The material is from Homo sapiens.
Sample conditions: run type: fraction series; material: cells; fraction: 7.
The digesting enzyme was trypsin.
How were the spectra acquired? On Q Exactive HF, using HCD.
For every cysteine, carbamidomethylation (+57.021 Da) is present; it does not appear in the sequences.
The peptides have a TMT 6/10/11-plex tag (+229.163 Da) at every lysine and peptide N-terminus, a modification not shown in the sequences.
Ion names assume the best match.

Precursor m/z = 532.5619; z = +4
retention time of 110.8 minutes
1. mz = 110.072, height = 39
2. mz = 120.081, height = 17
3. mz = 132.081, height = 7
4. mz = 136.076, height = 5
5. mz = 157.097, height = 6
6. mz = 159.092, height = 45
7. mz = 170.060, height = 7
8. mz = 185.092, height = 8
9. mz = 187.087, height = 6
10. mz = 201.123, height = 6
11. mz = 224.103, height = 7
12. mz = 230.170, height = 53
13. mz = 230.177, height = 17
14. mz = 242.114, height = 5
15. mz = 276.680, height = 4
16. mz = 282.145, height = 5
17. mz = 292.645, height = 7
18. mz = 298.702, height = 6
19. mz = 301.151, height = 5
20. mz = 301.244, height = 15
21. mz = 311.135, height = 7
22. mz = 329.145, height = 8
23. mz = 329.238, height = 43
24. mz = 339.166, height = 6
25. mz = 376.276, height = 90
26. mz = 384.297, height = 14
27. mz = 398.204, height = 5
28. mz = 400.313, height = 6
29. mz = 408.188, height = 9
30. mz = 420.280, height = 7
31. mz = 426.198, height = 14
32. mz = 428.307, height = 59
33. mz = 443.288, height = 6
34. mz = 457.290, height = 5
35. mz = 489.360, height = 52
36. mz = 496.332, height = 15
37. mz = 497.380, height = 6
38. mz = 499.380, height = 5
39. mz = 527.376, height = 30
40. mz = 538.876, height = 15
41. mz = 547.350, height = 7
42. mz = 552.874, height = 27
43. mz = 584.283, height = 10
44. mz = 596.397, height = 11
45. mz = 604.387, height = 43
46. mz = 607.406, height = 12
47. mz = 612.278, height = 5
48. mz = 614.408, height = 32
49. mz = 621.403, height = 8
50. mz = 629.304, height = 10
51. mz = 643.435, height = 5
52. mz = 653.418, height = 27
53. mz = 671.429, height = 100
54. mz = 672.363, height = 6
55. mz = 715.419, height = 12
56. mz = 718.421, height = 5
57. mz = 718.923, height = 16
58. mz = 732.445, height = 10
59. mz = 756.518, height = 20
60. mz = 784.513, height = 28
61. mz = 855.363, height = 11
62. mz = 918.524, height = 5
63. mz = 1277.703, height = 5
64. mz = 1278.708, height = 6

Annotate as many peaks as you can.
376.28 → y1+ +K
489.36 → y2+ +L
604.39 → y3+ +D
732.45 → y4+ +Q
918.52 → y5+ +W
672.36 → y10++
329.24 → b1+ +V
428.31 → b2+ +V
527.38 → b3+ +V
614.41 → b4+ +S
671.43 → b5+ +G
784.51 → b6+ +L
715.42 → y4-NH3+
596.40 → b4-H2O+
653.42 → b5-H2O+
301.24 → a1+
400.31 → a2+
499.38 → a3+
643.44 → a5+
756.52 → a6+
157.10 → PS-CO internal
185.09 → PS internal
224.10 → PSG-H2O internal
242.11 → PSG internal
282.15 → PPS internal
329.15 → PSGS internal
339.17 → PPSG internal
426.20 → PPSGS internal
612.28 → PPSGSW internal
159.09 → W immonium
230.17 → intact tag

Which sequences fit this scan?
VVVSGLPPSGSWQDLK (99%)

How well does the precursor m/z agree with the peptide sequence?
+2.0 ppm, based on a calculated m/z of 532.5608.